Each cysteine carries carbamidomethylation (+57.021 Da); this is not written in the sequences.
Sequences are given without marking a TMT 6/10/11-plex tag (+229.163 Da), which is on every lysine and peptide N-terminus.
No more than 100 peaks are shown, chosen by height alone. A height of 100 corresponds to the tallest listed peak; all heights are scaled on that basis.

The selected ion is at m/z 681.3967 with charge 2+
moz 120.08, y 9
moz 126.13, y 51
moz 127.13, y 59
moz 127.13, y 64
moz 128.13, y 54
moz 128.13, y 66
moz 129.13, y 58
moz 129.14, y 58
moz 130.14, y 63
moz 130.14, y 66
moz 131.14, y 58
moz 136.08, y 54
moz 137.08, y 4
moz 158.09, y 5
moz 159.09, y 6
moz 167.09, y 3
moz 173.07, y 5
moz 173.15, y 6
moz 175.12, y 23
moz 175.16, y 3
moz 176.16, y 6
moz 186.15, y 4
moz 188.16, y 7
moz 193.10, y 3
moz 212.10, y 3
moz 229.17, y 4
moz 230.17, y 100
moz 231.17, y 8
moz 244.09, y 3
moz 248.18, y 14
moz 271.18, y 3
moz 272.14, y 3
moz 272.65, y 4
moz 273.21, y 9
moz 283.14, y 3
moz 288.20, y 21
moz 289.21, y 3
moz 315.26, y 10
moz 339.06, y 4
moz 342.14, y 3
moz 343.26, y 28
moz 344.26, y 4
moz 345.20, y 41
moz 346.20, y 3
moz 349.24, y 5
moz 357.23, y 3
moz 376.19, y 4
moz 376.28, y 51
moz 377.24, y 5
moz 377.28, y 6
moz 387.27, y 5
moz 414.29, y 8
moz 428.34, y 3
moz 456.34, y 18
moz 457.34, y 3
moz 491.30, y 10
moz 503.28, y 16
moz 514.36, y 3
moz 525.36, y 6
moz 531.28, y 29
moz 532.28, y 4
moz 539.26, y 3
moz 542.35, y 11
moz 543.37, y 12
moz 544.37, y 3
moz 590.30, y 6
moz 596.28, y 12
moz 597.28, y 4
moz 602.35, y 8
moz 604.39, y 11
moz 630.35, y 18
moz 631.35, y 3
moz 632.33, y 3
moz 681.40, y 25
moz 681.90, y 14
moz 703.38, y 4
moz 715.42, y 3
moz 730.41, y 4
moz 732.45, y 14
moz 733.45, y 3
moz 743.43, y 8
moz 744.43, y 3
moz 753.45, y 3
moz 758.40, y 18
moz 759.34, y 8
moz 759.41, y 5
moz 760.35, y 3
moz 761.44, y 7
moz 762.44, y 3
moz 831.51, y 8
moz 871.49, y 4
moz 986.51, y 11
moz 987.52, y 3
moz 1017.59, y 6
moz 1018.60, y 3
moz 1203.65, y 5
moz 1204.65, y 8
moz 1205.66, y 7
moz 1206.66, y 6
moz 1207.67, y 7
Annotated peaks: {"376.28": "y1", "491.30": "y2", "604.39": "y3", "732.45": "y4", "831.51": "y5", "1017.59": "y6", "345.20": "b1", "531.28": "b2", "630.35": "b3", "758.40": "b4", "871.49": "b5", "986.51": "b6", "715.42": "y4-NH3", "503.28": "a2", "602.35": "a3", "730.41": "a4", "681.40": "parent 2+", "159.09": "W immonium", "230.17": "tag ion", "126.13": "reporter ion", "127.13": "reporter ion", "127.13": "reporter ion", "128.13": "reporter ion", "128.13": "reporter ion", "129.13": "reporter ion", "129.14": "reporter ion", "130.14": "reporter ion", "130.14": "reporter ion", "131.14": "reporter ion", "231.17": "tag ion 13C", "346.20": "b1 13C", "377.28": "y1 13C", "532.28": "b2 13C", "631.35": "b3 13C", "681.90": "parent 2+ 13C", "733.45": "y4 13C", "759.41": "b4 13C", "987.52": "b6 13C", "1018.60": "y6 13C"}
Peptide call: DWVQLDK - 99%
PTMs: only the fixed ones
Molecular formula: C57[13C]8H102N12[15N]2O17
Monoisotopic mass: 1360.7756 Da
Precursor error: +2.3 ppm
Share of listed intensity explained: 70%
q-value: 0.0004
Protein match: Phospholipase D1 (Pld1, Q9Z280)
Protein positions: 656-662
Species: Mus musculus
Neutral mass: 1360.779 Da
Residues the ladder does not order: none

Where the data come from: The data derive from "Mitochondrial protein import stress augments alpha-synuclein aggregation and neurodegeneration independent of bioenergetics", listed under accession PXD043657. The sample was obtained from Mus musculus. Triton X-100 insoluble spinal cord fraction, EasyPep trypsin/Lys-C digestion, TMT labelling, pooled, high-pH reversed-phase fractionation into 8 fractions, 135 min nanoLC gradient, Orbitrap Fusion Lumos, MS2 at 50k resolution. Enzymatic digestion was performed using trypsin. MS/MS acquired on Orbitrap Fusion Lumos.